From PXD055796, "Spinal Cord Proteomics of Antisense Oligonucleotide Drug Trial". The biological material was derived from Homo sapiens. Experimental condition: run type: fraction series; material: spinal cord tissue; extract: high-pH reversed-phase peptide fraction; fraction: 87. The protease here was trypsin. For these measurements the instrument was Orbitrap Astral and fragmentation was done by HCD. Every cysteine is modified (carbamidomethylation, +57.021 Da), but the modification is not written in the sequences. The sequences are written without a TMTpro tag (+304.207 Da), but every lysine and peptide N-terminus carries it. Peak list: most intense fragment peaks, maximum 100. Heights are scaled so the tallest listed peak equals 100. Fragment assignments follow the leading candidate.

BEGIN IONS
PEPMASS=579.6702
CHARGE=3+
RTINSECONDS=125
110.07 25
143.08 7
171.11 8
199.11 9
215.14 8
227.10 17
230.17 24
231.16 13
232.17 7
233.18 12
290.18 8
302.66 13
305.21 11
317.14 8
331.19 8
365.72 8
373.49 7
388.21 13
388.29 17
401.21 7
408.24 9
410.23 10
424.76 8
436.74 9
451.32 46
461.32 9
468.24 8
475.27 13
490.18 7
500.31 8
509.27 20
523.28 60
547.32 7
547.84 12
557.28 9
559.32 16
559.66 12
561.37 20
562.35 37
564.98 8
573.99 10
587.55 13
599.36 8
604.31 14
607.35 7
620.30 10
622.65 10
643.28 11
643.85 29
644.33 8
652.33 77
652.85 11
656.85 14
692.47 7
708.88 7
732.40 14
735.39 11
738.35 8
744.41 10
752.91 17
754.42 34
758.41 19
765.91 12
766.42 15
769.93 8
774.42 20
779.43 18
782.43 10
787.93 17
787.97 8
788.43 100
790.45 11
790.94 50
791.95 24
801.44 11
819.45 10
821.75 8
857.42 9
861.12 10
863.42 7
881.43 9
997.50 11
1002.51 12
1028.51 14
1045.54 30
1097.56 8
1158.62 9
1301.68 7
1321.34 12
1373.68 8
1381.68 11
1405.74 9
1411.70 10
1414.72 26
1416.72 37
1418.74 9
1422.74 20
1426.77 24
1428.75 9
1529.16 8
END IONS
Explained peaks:
  231.16 b1++
  302.66 b2-NH3++
  305.21 cleaved tag
  410.23 b4++
  451.32 y1+
  461.32 b1+
  523.28 b6++
  561.37 y2-H2O+
  562.35 y2-NH3+
  573.99 precursor-NH3+++
  604.31 b2-NH3+
  643.85 b8++
  692.47 y3+
  801.44 b4-H2O+
  819.45 b4+
  1028.51 b6-NH3+
  1045.54 b6+
  1158.62 b7+
Top candidate: RCPTPEIQK
Posterior probability: 95%
Other possibilities: -
Monoisotopic mass: 1735.9900 Da
Mass error: -0.7 ppm
Intensity explained: 23%
Backbone bonds with an ion: 5 of 8
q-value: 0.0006
From protein: Ubiquitin carboxyl-terminal hydrolase 8 (USP8, P40818)
Protein's organism: Homo sapiens
Order not shown by the fragments: C2-T4, P5-E6